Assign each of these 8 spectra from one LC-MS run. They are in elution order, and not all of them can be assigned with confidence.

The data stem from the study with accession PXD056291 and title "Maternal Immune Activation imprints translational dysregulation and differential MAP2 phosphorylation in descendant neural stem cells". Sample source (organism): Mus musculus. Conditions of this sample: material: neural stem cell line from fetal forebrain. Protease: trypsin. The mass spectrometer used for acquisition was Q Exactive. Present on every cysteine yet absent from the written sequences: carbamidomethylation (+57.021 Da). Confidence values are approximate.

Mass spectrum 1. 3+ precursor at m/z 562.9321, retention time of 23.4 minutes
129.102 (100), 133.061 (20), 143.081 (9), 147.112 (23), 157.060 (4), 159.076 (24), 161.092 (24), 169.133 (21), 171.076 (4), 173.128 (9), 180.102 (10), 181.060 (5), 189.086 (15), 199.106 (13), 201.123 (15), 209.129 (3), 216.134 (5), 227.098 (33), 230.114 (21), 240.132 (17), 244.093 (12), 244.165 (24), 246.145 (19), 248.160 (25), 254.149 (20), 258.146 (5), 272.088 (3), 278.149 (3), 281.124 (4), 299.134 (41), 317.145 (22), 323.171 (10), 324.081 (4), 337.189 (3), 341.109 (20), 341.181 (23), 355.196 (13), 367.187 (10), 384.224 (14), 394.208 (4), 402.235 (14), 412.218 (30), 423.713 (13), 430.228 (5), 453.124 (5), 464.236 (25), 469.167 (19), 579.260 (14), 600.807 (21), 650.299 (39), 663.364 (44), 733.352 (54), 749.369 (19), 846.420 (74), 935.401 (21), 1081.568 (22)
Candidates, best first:
1. QDNEPEKPVADSETK [99%]
Mass error: +0.0 ppm
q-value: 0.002
From protein: Excitatory amino acid transporter 1 (Slc1a3, P56564)
Protein's organism: Mus musculus
Termini: one end was not made by the enzyme
Ions assigned: 147.112 y1 | 248.160 y2 | 464.236 y4 | 579.260 y5 | 650.299 y6 | 749.369 y7 | 846.420 y8 | 423.713 y8^2+ | 600.807 y11^2+ | 244.093 b2 | 129.102 y1-H2O | 180.102 y3-H2O^2+ | 341.109 b3-NH3 | 469.167 b4-H2O | 337.189 internal-PEK-H2O | 355.196 internal-PEK

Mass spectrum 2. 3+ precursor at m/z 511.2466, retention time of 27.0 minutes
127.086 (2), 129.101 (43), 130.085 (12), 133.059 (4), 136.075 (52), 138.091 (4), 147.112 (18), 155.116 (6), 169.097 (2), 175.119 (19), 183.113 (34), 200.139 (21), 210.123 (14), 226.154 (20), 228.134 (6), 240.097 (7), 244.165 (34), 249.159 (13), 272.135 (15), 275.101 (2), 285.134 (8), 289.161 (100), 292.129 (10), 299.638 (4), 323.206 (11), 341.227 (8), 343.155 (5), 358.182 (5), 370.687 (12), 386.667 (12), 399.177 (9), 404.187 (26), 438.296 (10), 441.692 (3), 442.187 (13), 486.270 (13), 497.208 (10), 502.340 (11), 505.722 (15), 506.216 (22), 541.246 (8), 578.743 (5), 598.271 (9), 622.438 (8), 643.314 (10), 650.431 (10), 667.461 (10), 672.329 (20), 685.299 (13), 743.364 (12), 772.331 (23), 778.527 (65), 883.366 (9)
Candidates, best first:
1. QVLYQQSSGHN(+0.98)NR [98%]
Mass error: +0.3 ppm
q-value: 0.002
From protein: Mammalian ependymin-related protein 1 (Epdr1, Q99M71)
Protein's organism: Mus musculus
Ions assigned: 175.119 y1 | 289.161 y2 | 404.187 y3 | 541.246 y4 | 598.271 y5 | 299.638 y5^2+ | 685.299 y6 | 343.155 y6^2+ | 772.331 y7 | 386.667 y7^2+ | 228.134 b2 | 272.135 y2-NH3 | 883.366 y8-NH3 | 441.692 y8-H2O^2+ | 442.187 y8-NH3^2+ | 505.722 y9-H2O^2+ | 506.216 y9-NH3^2+ | 210.123 b2-H2O | 323.206 b3-H2O | 486.270 b4-H2O | 743.364 b6-NH3 | 200.139 a2 | 292.129 internal-YQ | 136.075 imm(Y)

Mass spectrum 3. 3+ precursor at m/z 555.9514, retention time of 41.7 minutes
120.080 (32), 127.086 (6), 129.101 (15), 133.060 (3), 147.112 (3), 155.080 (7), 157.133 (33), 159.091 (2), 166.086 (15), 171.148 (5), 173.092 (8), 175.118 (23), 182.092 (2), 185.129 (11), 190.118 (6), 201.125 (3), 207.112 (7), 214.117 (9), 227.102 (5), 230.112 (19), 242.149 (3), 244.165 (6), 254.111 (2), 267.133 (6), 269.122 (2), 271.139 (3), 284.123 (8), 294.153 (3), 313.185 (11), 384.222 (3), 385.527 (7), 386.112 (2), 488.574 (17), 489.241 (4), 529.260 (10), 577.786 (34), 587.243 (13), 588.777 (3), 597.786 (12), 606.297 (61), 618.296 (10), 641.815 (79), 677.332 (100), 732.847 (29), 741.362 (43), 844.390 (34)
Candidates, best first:
1. ALQAAGPGRPEGAWER [99%]
Mass error: -3.6 ppm
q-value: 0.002
From protein: Uncharacterized protein C2orf72 homolog (Q9CYS6)
Protein's organism: Mus musculus
Ions assigned: 175.118 y1 | 618.296 y5 | 844.390 y7 | 529.260 y9^2+ | 577.786 y10^2+ | 606.297 y11^2+ | 641.815 y12^2+ | 677.332 y13^2+ | 741.362 y14^2+ | 185.129 b2 | 313.185 b3 | 384.222 b4 | 597.786 y11-NH3^2+ | 732.847 y14-NH3^2+ | 157.133 a2 | 127.086 internal-GP-CO | 155.080 internal-GP | 227.102 internal-PE | 242.149 internal-LQ | 271.139 internal-QAA | 284.123 internal-PEG | 159.091 imm(W)

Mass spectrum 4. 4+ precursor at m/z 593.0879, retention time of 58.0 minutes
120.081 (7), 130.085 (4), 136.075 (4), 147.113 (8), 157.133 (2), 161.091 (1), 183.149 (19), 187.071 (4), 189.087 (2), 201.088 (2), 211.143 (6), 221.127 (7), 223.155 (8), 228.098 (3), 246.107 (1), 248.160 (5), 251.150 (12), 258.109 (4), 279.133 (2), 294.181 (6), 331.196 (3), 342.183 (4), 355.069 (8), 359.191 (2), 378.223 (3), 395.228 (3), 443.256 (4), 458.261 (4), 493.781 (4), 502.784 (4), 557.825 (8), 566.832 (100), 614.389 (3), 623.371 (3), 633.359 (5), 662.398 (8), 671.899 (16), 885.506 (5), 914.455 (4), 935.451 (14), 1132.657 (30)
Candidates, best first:
1. TSGLVAQGEALPIPGAHRPGLVTK [90%]
Mass error: -0.1 ppm
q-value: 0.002
From protein: Cytosolic 10-formyltetrahydrofolate dehydrogenase (Aldh1l1, Q8R0Y6)
Protein's organism: Mus musculus
Termini: one end was not made by the enzyme
Ions assigned: 147.113 y1 | 248.160 y2 | 614.389 y6 | 1132.657 y11 | 566.832 y11^2+ | 378.223 y11^3+ | 623.371 y12^2+ | 671.899 y13^2+ | 189.087 b2 | 246.107 b3 | 359.191 b4 | 458.261 b5 | 914.455 b10 | 130.085 y1-NH3 | 557.825 y11-H2O^2+ | 228.098 b3-H2O | 161.091 a2 | 331.196 a4 | 183.149 internal-LP-CO | 187.071 internal-GE | 201.088 internal-EA | 211.143 internal-LP | 258.109 internal-GEA

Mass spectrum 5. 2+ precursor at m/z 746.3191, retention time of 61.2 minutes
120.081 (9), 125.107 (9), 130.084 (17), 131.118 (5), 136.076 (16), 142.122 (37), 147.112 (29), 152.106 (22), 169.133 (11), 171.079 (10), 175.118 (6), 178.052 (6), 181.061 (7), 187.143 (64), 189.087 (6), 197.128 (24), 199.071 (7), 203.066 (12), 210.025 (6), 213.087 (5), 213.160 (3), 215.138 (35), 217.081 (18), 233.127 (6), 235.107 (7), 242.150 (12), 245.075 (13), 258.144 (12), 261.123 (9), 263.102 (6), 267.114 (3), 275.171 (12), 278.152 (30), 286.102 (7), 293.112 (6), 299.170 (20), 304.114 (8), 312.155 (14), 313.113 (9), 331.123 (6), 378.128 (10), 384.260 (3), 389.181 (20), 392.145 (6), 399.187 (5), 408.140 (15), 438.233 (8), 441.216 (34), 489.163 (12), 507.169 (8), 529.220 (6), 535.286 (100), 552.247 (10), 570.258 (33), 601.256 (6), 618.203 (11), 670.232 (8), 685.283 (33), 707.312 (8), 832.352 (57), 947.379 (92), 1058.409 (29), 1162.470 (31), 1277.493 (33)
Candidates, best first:
1. LTDSQN(+0.98)FDEYMK [99%]
Mass error: +0.1 ppm
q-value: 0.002
From protein: Fatty acid-binding protein, brain (Fabp7, P51880)
Protein's organism: Mus musculus
Ions assigned: 147.112 y1 | 278.152 y2 | 441.216 y3 | 570.258 y4 | 685.283 y5 | 832.352 y6 | 947.379 y7 | 1162.470 y9 | 1277.493 y10 | 215.138 b2 | 130.084 y1-NH3 | 261.123 y2-NH3 | 552.247 y4-H2O | 1058.409 y8-NH3 | 529.220 y8-H2O^2+ | 197.128 b2-H2O | 312.155 b3-H2O | 399.187 b4-H2O | 187.143 a2 | 189.087 internal-TD-CO | 199.071 internal-TD-H2O | 203.066 internal-DS | 217.081 internal-TD | 235.107 internal-N(+0.98)F-CO | 245.075 internal-DE | 263.102 internal-N(+0.98)F | 286.102 internal-TDS-H2O | 293.112 internal-EY | 304.114 internal-TDS | 313.113 internal-DSQ-H2O | 331.123 internal-DSQ | 378.128 internal-N(+0.98)FD | 392.145 internal-FDE | 408.140 internal-DEY | 507.169 internal-N(+0.98)FDE | 120.081 imm(F) | 136.076 imm(Y)

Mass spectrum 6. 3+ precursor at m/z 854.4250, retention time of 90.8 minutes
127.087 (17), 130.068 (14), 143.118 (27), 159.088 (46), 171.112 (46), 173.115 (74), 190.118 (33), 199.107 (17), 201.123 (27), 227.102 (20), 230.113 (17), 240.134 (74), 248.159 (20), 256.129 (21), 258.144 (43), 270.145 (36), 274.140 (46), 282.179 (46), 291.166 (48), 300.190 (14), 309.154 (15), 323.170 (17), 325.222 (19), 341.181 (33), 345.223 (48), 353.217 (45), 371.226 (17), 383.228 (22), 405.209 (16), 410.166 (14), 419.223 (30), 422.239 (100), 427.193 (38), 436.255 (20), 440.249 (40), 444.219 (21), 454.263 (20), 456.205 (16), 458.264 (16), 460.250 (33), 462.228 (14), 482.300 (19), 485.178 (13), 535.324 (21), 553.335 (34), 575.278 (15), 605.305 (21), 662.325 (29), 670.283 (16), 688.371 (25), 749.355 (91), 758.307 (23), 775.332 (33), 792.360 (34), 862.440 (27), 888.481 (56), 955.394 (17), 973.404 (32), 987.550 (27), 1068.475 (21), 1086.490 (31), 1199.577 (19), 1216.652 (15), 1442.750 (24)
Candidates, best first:
1. SLAELQRALAGEVGM(+15.99)SNELDDVAR isolated at M+1 [45%]
Ions assigned: 345.223 y3 | 173.115 y3^2+ | 460.250 y4 | 575.278 y5 | 201.123 b2

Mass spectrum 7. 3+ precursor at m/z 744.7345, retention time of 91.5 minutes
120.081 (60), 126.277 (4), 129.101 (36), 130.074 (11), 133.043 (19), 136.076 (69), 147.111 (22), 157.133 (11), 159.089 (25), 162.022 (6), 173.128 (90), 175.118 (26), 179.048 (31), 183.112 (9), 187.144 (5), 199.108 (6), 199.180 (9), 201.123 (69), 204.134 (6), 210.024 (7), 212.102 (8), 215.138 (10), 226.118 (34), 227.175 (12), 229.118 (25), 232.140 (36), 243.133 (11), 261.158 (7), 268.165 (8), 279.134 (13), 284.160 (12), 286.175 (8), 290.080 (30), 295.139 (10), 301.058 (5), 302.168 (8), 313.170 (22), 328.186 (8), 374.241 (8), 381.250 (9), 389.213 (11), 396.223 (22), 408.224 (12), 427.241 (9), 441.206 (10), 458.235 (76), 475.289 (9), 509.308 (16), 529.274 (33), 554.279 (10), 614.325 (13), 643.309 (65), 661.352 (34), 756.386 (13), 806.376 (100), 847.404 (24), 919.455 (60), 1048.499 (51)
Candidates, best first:
1. SITATTQALALIELYNAPEGR [99%]
Mass error: +0.9 ppm
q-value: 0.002
Termini: one end was not made by the enzyme
Ions assigned: 175.118 y1 | 232.140 y2 | 458.235 y4 | 529.274 y5 | 643.309 y6 | 806.376 y7 | 919.455 y8 | 1048.499 y9 | 201.123 b2 | 302.168 b3 | 441.206 y4-NH3 | 183.112 b2-H2O | 284.160 b3-H2O | 756.386 b8-H2O | 173.128 a2 | 187.144 internal-IT-CO | 199.180 internal-LI-CO | 215.138 internal-IT | 227.175 internal-LI | 243.133 internal-IE | 268.165 internal-ITA-H2O | 286.175 internal-ITA | 136.076 imm(Y)

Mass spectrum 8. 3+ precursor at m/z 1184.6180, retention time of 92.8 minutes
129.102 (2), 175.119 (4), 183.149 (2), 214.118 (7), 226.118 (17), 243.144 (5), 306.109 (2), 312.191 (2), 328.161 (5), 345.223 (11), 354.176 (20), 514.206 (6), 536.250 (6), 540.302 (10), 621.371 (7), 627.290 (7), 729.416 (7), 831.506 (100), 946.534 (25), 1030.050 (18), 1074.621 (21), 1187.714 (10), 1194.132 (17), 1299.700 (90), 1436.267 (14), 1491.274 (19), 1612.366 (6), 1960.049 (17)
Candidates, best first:
1. GGVNPQQCLPITLDVGTENEELLKDPLYIGLR [90%]
Mass error: -0.6 ppm
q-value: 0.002
From protein: NADP-dependent malic enzyme (Me1, P06801)
Protein's organism: Mus musculus
Termini: one end was not made by the enzyme
Ions assigned: 175.119 y1 | 345.223 y3 | 621.371 y5 | 831.506 y7 | 946.534 y8 | 1074.621 y9 | 1187.714 y10 | 1960.049 y17 | 1030.050 y18^2+ | 1299.700 y23^2+ | 1436.267 y25^2+ | 214.118 b3 | 328.161 b4 | 1491.274 y26-H2O^2+ | 536.250 b6-NH3 | 226.118 internal-PQ | 312.191 internal-PIT | 354.176 internal-PQQ | 514.206 internal-PQQC | 540.302 internal-PITLD | 627.290 internal-PQQCL